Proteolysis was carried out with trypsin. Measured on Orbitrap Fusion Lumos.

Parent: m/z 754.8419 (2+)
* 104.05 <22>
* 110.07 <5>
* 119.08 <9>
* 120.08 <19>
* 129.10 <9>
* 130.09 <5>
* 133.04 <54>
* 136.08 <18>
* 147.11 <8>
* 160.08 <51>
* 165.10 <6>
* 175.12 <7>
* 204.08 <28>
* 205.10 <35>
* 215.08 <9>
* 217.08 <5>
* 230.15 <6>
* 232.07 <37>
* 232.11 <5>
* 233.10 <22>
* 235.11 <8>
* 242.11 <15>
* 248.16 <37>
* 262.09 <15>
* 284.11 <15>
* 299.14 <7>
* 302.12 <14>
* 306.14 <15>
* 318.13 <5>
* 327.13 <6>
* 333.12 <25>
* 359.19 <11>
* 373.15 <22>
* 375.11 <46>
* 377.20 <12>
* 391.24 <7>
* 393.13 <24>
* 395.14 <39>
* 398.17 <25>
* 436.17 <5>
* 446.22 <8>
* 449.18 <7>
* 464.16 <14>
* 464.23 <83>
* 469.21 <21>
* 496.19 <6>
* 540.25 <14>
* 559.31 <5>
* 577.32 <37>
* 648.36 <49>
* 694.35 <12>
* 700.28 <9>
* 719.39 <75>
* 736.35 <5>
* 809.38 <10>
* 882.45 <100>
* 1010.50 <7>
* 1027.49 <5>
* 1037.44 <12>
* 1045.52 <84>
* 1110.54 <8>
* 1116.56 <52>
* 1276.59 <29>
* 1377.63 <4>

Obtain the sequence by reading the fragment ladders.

Precursor record: m/z 754.8419 | charge 2+ | neutral mass 1507.669 Da.

The y ladder begins at 19.018 (water plus a proton) and is read from the C-terminus:
y1 147.11: +128.09 = K
y2 248.16: +101.05 = T
y3 377.20: +129.04 = E
y4 464.23: +87.03 = S
y5 577.32: +113.09 = L/I
y6 648.36: +71.04 = A
y7 719.39: +71.03 = A
y8 882.45: +163.06 = Y
y9 1045.52: +163.07 = Y
y10 1116.56: +71.04 = A
y11 1276.59: +160.03 = C(+57.02)
y12 1377.63: +101.04 = T
Remaining mass between the last y ion and MH+: 131.05 = M

The b ladder begins at 1.007 (a proton) and is read from the N-terminus:
b2 233.10: +232.09 = a mass that would fit M + T
b3 393.13: +160.03 = C(+57.02)
b4 464.16: +71.03 = A

The peptide comes out as MTC[+57.0215]AYYAAISETK, calculated mass 1507.669 Da. Caveat: nothing in these steps tells L from I.

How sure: 99%
Peak labels: 104.05 immonium M | 129.10 y1-H2O | 130.09 y1-NH3 | 133.04 immonium C(cam) | 136.08 immonium Y | 147.11 y1 | 204.08 int(C[+57.0215]A-CO) | 205.10 a2 | 215.08 b2-H2O | 217.08 int(SE) | 230.15 y2-H2O | 232.07 int(C[+57.0215]A) | 233.10 b2 | 235.11 int(AY) | 248.16 y2 | 262.09 int(TC[+57.0215]) | 299.14 int(YY-CO) | 306.14 int(YAA) | 318.13 int(SET) | 327.13 int(YY) | 333.12 int(TC[+57.0215]A) | 359.19 y3-H2O | 375.11 b3-H2O | 377.20 y3 | 393.13 b3 | 395.14 int(C[+57.0215]AY) | 398.17 int(AYY) | 436.17 a4 | 446.22 y4-H2O | 464.16 b4 | 464.23 y4 | 469.21 int(AYYA) | 496.19 int(TC[+57.0215]AY) | 559.31 y5-H2O | 577.32 y5 | 648.36 y6 | 719.39 y7 | 882.45 y8 | 1045.52 y9 | 1116.56 y10 | 1276.59 y11 | 1377.63 y12